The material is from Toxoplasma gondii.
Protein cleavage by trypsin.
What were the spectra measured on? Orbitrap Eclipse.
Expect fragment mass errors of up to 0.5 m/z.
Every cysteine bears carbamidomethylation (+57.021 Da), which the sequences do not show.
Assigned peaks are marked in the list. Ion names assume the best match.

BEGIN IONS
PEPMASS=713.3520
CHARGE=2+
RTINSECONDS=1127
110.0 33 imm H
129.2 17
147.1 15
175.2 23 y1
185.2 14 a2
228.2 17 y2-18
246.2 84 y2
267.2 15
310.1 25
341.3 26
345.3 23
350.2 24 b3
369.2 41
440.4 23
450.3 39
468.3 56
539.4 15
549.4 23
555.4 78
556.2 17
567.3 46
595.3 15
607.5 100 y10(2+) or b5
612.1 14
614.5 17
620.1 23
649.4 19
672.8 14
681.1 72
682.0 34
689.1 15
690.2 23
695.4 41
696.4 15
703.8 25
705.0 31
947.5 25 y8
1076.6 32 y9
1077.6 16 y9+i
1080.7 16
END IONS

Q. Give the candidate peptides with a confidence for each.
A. LVHEQETDLDAR - firm, 99%

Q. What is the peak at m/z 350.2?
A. The identity of the m/z 350.2 peak is b3: the first 3 residues (LVH), charge 1+.